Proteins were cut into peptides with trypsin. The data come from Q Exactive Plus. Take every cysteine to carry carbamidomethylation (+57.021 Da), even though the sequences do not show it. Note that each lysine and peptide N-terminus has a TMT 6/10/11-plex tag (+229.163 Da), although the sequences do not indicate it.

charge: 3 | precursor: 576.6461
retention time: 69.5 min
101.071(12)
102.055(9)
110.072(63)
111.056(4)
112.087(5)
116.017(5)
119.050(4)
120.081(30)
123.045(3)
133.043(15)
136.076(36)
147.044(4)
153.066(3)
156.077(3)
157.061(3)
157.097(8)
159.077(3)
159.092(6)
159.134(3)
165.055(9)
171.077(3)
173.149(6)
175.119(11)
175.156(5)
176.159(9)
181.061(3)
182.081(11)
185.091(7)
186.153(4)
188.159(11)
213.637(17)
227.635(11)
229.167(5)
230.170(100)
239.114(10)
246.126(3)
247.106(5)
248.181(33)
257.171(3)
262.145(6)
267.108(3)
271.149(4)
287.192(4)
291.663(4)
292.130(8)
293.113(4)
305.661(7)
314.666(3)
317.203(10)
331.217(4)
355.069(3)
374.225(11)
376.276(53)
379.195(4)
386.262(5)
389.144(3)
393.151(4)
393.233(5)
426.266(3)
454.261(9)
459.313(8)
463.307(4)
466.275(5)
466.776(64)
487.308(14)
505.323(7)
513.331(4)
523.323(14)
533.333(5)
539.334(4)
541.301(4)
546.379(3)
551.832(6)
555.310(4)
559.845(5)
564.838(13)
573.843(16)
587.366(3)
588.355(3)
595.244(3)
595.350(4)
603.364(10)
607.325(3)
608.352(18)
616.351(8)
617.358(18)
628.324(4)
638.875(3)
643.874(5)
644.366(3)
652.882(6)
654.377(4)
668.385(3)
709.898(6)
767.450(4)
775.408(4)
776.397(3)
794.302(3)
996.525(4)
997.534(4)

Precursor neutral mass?
1726.916 Da, where the mass equals 3 times (m/z − 1.00728).

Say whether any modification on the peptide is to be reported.
None.

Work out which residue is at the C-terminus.
Y (tyrosine).

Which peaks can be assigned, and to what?
m/z 182.081: y1 +Y
m/z 466.776: b4(2+)
m/z 523.323: b5(2+) +L
m/z 573.843: b6(2+) +T
m/z 617.358: b7(2+) +S
m/z 652.882: b8(2+) +A
m/z 709.898: b9(2+) +N
m/z 292.130: y2-H2O
m/z 293.113: y2-NH3
m/z 564.838: b6-H2O(2+)
m/z 608.352: b7-H2O(2+)
m/z 643.874: b8-H2O(2+)
m/z 644.366: b8-NH3(2+)
m/z 331.217: a1
m/z 101.071: Imm-Q
m/z 102.055: Imm-E
m/z 136.076: Imm-Y
m/z 230.170: intact tag

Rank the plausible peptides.
EKTDLTSANQY
Assignment confidence: confident, 99%

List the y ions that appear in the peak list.
y1.

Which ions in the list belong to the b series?
b4, b5, b6, b7, b8 and b9.